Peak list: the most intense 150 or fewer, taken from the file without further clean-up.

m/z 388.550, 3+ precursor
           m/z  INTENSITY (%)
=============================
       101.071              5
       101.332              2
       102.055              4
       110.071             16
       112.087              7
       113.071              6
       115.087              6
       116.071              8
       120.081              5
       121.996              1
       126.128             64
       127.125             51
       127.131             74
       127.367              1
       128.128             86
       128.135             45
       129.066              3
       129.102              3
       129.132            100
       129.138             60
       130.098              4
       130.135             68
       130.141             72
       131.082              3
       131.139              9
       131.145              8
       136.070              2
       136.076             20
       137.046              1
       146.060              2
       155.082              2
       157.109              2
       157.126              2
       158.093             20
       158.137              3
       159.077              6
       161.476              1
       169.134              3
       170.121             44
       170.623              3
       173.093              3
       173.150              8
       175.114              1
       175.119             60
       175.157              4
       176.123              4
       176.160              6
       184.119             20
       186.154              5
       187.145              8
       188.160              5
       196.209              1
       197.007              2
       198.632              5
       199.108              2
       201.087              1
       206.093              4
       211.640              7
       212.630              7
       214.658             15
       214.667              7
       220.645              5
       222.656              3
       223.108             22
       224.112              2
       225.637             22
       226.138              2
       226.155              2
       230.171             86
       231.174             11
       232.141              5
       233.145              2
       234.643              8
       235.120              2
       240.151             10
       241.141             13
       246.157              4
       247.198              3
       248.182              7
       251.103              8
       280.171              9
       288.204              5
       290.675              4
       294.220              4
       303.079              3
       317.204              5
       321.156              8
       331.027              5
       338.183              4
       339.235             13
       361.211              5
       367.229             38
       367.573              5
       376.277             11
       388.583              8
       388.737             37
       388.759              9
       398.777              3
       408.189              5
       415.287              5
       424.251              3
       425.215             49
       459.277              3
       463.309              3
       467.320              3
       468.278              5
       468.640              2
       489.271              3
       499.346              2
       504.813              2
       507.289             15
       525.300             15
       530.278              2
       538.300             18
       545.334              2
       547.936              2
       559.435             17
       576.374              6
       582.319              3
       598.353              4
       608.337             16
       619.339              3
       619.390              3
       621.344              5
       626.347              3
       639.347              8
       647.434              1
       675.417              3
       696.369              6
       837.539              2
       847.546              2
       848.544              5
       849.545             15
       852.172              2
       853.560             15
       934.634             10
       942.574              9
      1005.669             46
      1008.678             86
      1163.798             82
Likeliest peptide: (tmt)-HTGTISYR - 0.99
Modifications: a TMT 6/10/11-plex tag on the N-terminus
Chemical formula: C48[13C]4H83N14[15N]O15
Calculated mass: 1162.6298 Da
Intensity explained: 60%
Source protein: Prolow-density lipoprotein receptor-related protein 1 (LRP1, Q07954)
Species: Homo sapiens
Residues the ladder does not order: none
Identified fragments:
- y1, 175.119
- y2, 338.183
- y3, 425.215
- y4, 538.300
- y5, 639.347
- y6, 696.369
- b1, 367.229
- b1(2+), 184.119
- b2, 468.278
- b2(2+), 234.643
- b3, 525.300
- b4, 626.347
- y1-H2O, 157.109
- y1-NH3, 158.093
- y2-NH3, 321.156
- y3-NH3, 408.189
- b2-H2O(2+), 225.637
- b3-H2O, 507.289
- b4-H2O, 608.337
- b5-H2O(2+), 361.211
- a1, 339.235
- a4, 598.353
- parent(2+), 582.319
- immonium H, 110.071
- immonium R-NH3, 112.087
- immonium Y, 136.076
- intact tag, 230.171
- reporter, 126.128
- reporter, 127.125
- reporter, 127.131
- reporter, 128.128
- reporter, 128.135
- reporter, 129.132
- reporter, 129.138
- reporter, 130.135
- reporter, 130.141
- reporter, 131.139
- reporter, 131.145
- y1 M+1, 176.123
- b2-H2O(2+) M+1, 226.138
- intact tag M+1, 231.174

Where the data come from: The sample comes from Homo sapiens. The sample: strain: iPSC line with NKX2-1 GFP and SFTPC tdTomato reporters; material: iPSC-derived alveolar epithelial type 2 cells; genotype: doxycycline-inducible KRAS G12D in AAVS1; extract: whole proteome; tmt mix: doxycycline vs vehicle. The proteins were cleaved with trypsin. The experiment used Q Exactive HF-X as its mass spectrometer. The peak lists were processed by MaxQuant, which moves fragments of known charge to their 1+ m/z.